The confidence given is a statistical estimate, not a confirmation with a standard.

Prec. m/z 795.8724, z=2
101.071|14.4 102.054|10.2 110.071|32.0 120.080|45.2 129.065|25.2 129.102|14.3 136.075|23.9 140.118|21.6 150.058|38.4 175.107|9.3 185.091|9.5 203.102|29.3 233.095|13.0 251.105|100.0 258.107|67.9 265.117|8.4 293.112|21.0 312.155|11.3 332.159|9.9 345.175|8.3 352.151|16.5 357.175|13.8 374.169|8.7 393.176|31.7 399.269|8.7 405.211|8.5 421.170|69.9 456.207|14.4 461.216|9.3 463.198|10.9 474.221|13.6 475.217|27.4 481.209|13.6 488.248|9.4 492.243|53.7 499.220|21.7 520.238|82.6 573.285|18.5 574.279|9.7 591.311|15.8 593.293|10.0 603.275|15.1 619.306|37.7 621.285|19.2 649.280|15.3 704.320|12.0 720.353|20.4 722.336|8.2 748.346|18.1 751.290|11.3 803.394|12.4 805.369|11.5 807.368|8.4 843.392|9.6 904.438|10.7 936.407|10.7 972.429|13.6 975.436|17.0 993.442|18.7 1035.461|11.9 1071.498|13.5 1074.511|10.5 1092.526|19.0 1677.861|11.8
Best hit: GAEYVVESTGVFTTM (very strong, 99%)
Modified residues: none; Calculated monoisotopic mass: 1589.7283 Da; Explained intensity: 70%; Cleavages seen: 11 of 14; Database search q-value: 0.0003; Residues whose order the peaks leave open: G1-A2, S8-G10
Annotated peaks:
251.105,y2
520.238,b5
421.170,b4
258.107,b3
492.243,a5
120.080,F immonium
150.058,y1
619.306,b6
393.176,a4
203.102,internal TT
129.065,b2
136.075,Y immonium
499.220,y4
293.112,internal EY
720.353,a7
1092.526,b11
993.442,b10
748.346,b7
975.436,b10-H2O
352.151,y3
591.311,a6
101.071,a2
481.209,y4-H2O
972.429,y9
1071.498,y10
233.095,y2-H2O
1074.511,b11-H2O
102.054,E immonium
843.392,y8
185.091,internal TT-H2O
175.107,internal TT-CO
405.211,internal TGVF
265.117,internal EY-CO
345.175,internal STGV

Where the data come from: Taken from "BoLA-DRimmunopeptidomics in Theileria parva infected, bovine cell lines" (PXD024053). Sample origin: Bos taurus. Undigested sample; no protease applied.